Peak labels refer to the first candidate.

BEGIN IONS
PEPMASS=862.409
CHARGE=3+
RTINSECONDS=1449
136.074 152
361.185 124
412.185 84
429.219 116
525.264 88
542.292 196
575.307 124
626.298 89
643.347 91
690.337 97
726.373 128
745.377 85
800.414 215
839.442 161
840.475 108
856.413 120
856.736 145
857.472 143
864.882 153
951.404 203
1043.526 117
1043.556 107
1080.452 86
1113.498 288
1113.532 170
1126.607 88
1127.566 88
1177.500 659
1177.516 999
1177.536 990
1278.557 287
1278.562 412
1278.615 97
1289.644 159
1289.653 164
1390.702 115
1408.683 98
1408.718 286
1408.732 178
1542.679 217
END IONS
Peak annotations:
mz,ion
361.185,y3 +ADR
575.307,y5 +TL
690.337,y6 +D
951.404,y8 +NM[Oxidation]
1080.452,y9 +E
1177.516,y10 +P
1278.562,y11 +T
1542.679,y13 +TY
864.882,y14^2+ +W
429.219,b5
542.292,b6 +I
643.347,b7 +T
857.472,b9 +TL
1043.556,b10 +W
1408.718,b13 +TYT
1113.532,y10-CH4SO
412.185,b5-NH3
525.264,b6-NH3
626.298,b7-NH3
726.373,b8-H2O
839.442,b9-H2O
1126.607,b11-H2O
1127.566,b11-NH3
1289.653,b12-H2O
1390.702,b13-H2O
856.413,precursor-H2O^3+
856.736,precursor-NH3^3+
136.074,Y immonium
Shortlist:
1. TAANAITTLWTYTPENM[Oxidation]DTLADR - 99%
Chemical formula: C111H173N29O40S; Explained intensity: 60%; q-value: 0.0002; Measured neutral mass: 2584.205 Da; Residues whose order the peaks leave open: T1-A5, T8-L9, T11-Y12, N16-M17, T19-L20, A21-R23

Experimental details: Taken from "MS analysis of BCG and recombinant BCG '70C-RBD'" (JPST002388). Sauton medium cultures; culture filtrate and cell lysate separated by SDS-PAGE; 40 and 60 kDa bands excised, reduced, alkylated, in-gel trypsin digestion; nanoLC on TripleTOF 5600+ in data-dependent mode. Sample details: organism: Mycobacterium bovis BCG; medium: Sauton medium; extract: SDS-PAGE gel band, in-gel trypsin digest. Enzymatic digestion was performed using trypsin. Data acquired on TripleTOF 5600.